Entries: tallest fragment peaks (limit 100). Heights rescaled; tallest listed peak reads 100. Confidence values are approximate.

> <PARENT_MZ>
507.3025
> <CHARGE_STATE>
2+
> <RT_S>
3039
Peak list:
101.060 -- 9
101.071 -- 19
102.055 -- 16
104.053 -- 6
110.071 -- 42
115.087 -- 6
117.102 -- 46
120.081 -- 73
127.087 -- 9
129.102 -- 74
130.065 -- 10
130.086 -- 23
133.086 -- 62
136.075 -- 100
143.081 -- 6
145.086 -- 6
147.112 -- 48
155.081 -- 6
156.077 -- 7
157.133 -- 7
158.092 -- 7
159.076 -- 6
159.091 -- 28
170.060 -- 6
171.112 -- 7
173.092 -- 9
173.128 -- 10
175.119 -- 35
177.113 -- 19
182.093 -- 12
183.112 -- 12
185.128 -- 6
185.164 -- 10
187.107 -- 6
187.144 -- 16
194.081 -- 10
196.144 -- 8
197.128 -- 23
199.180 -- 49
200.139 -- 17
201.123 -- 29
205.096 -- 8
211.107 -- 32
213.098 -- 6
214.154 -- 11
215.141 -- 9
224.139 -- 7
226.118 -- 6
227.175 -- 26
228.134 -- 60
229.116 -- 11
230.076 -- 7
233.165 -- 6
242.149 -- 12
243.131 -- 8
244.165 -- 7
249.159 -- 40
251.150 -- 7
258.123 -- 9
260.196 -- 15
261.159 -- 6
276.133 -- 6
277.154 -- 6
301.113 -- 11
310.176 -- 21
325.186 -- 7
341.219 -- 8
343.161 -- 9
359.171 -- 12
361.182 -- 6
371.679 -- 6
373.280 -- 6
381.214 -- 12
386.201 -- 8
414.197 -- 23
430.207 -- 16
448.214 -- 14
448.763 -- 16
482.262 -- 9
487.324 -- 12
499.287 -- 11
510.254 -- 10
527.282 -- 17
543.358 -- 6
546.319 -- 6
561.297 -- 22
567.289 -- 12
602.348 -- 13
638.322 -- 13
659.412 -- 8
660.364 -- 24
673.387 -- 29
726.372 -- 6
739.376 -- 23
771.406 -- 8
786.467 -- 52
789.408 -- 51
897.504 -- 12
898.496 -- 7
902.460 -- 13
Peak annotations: 147.112 [y1] | 260.196 [y2] | 373.280 [y3] | 487.324 [y4] | 244.165 [y4++] | 602.348 [y5] | 673.387 [y6] | 786.467 [y7] | 228.134 [b2] | 341.219 [b3] | 527.282 [b5] | 129.102 [y1-H2O] | 130.086 [y1-NH3] | 897.504 [y8-NH3] | 448.763 [y8-H2O++] | 211.107 [b2-NH3] | 510.254 [b5-NH3] | 200.139 [a2] | 499.287 [a5] | 301.113 [int(ADN)] | 343.161 [int(DNL)] | 414.197 [int(LADN)] | 101.071 [Q immonium]
Possible identities:
1) VQLADNLLK | 0.99
Mods: none
Elemental formula: C45H80N12O14
Calculated monoisotopic mass: 1012.5917 Da
Precursor error: -1.2 ppm
Share of listed intensity explained: 30%
Bond coverage: 7 of 8
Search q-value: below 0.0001
Species: Drosophila melanogaster
Observed mass: 1012.590 Da
Stretches of unproven order: V1-Q2

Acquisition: The specimen is from Drosophila melanogaster. Digest: trypsin. Peptides were fragmented with HCD and the spectra were recorded on Q Exactive.